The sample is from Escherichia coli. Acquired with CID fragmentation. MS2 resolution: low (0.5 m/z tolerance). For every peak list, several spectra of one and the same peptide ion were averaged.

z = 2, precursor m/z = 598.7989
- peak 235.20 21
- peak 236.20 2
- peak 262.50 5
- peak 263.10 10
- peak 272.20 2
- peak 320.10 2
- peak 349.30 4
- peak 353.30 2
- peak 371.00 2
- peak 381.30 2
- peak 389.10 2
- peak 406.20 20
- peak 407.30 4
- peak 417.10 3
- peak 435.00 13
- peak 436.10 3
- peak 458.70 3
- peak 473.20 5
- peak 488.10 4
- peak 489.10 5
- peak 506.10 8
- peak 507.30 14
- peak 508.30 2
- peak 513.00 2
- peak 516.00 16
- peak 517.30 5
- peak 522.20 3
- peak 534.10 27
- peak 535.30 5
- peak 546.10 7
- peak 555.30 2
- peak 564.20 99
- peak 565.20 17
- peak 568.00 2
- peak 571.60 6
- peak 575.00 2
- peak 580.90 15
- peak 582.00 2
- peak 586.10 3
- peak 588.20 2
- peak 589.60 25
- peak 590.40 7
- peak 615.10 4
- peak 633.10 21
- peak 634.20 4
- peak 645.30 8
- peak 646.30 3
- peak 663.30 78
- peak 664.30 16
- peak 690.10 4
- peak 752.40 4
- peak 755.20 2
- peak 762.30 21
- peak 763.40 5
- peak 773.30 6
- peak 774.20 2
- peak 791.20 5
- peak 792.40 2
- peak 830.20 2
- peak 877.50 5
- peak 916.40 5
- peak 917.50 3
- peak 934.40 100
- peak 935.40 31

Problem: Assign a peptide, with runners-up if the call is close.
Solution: YVGDVVGTGSSR 99%

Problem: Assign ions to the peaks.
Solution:
235.20 a2
263.10 b2
320.10 b3
349.30 y3
406.20 y4
407.30 y4 iso1
417.10 b4-H2O
435.00 b4
436.10 b4 iso1
489.10 y5-H2O
507.30 y5
508.30 y5 iso1
516.00 b5-H2O
534.10 b5
564.20 y6
565.20 y6 iso1
589.60 precursor-H2O(2+)
633.10 b6
634.20 b6 iso1
645.30 y7-H2O
663.30 y7
664.30 y7 iso1
762.30 y8
773.30 b8-H2O
774.20 b8-H2O iso1
791.20 b8
877.50 y9
916.40 y10-H2O
934.40 y10

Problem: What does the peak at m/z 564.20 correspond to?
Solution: At m/z 564.20 the ion is y6, which denotes the last 6 residues (GTGSSR), charge 1+.

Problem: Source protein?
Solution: Aconitate hydratase B (acnB, P36683), residues 235 to 246.